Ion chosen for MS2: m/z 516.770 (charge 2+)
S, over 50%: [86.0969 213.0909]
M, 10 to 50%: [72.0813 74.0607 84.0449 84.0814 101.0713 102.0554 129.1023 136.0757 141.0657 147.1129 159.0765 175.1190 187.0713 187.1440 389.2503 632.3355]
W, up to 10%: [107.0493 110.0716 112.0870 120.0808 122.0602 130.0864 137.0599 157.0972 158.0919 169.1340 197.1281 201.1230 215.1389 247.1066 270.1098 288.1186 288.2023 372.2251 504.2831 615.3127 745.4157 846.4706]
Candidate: GETLQDTIR
Confidence in the match: 0.99
Modifications: none | Formula: C42H73N13O17 | Monoisotopic mass: 1031.5247 Da | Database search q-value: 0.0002 | From protein: Multifunctional protein URA2 (URA2, P07259) | Position in protein: 1991-1999 | Taxon: Saccharomyces cerevisiae | Measured neutral mass: 1031.525 Da | Residues whose order the peaks leave open: G1-E2
Annotation: {"175.1190": "y1", "288.2023": "y2", "389.2503": "y3", "504.2831": "y4", "632.3355": "y5", "745.4157": "y6", "846.4706": "y7", "187.0713": "b2", "288.1186": "b3", "158.0919": "y1-NH3", "372.2251": "y3-NH3", "615.3127": "y5-NH3", "270.1098": "b3-H2O", "159.0765": "a2", "74.0607": "T immonium", "84.0449": "E-H2O immonium", "86.0969": "L/I immonium", "101.0713": "Q immonium", "102.0554": "E immonium", "112.0870": "R-NH3 immonium"}

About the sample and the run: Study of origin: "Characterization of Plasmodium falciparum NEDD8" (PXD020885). Sample: Saccharomyces cerevisiae. Anti-HA immunoprecipitation from yeast lysates; eluates run briefly into a 12% SDS-PAGE gel, single band excised, reduced, alkylated and trypsin digested in-gel, C18 ZipTip desalted; LC-MS/MS on a Q Exactive HF with HCD fragmentation. Sample details: strain: BY4741; material: anti-HA immunoprecipitate of cell lysate; genotype: rub1 deletion expressing HA-tagged P. falciparum NEDD8; treatment: anti-HA immunoprecipitation; medium: YPD; extract: in-gel tryptic digest. Peptides were produced with trypsin as the protease. The instrument in this experiment was Q Exactive HF; ions were fragmented by HCD.